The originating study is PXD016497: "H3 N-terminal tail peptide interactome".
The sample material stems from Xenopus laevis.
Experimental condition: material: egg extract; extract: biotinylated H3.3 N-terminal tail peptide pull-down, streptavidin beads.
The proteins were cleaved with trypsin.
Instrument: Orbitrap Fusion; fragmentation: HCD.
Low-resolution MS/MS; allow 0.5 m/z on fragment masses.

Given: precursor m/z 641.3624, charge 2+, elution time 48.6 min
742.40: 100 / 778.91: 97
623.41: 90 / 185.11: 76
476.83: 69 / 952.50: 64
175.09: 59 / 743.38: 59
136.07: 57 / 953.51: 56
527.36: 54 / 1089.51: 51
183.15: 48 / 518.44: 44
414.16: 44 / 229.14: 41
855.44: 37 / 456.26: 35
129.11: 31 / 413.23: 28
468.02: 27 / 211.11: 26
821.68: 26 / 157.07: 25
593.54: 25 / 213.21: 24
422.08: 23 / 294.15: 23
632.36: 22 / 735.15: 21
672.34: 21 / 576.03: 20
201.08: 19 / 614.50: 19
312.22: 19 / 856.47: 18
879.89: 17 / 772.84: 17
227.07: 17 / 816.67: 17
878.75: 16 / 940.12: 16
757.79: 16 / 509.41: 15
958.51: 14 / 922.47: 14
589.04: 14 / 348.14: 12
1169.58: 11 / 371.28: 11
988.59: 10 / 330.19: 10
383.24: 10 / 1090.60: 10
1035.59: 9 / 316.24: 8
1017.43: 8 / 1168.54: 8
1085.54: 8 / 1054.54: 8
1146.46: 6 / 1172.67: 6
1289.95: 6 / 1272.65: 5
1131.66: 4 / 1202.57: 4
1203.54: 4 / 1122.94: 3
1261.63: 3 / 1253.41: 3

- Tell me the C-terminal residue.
  Arginine (R)

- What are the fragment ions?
  y1 +R at 175.09, y4 +PLA at 456.26, y5 +A at 527.36, y7 +TN at 742.40, y8 +I at 855.44, y9 +P at 952.50, y9(2+) at 476.83, y11 +DT at 1168.54, b2 +LD at 229.14, b3 +T at 330.19, y1-18 at 157.07, y10-18 at 1035.59, b2-18 at 211.11, b3-18 at 312.22, a2 at 201.08, precursor-18(2+) at 632.36, y7+i at 743.38, y8+i at 856.47

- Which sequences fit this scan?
  LDTPITNAPLAR
Probability: 0.99

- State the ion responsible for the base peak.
  m/z 742.40 is y7: the last 7 residues (TNAPLAR), charge 1+.

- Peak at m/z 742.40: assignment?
  The ion y7 gives the peak at m/z 742.40; it corresponds to the last 7 residues (TNAPLAR), charge 1+.